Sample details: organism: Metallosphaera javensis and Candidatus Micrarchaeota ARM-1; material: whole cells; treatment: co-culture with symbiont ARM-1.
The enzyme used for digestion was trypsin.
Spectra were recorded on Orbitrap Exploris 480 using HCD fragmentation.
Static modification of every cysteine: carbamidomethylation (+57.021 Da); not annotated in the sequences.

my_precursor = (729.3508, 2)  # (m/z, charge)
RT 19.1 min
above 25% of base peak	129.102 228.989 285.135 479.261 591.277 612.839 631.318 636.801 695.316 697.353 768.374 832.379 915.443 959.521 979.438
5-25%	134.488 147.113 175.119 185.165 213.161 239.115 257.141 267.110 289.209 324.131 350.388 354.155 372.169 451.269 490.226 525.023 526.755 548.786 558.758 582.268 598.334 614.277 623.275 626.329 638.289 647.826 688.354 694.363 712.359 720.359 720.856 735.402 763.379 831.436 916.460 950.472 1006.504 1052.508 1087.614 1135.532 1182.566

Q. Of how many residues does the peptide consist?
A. 13 residues in total.

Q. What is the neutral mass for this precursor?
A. Evaluating 2 × (m/z − 1.00728) gives 1456.687 Da.

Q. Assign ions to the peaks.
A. 175.12 = y1, 638.29 = y6, 695.32 = y7, 832.38 = y8, 979.44 = y9, 490.23 = y9++, 558.76 = y10++, 623.28 = y11++, 213.16 = b2, 479.26 = b4, 626.33 = b5, 763.38 = b6, 631.32 = y7-CH4SO, 768.37 = y8-CH4SO, 915.44 = y9-CH4SO, 1052.51 = y10-CH4SO, 526.76 = y10-CH4SO++, 591.28 = y11-CH4SO++, 614.28 = y11-H2O++, 185.17 = a2, 451.27 = a4, 598.33 = a5, 697.35 = parent-CH4SO++, 720.36 = parent-H2O++, 720.86 = parent-H2O++ isotope

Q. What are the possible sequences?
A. {"VLEHFHGGTM(+15.99)TGR": "near certain"}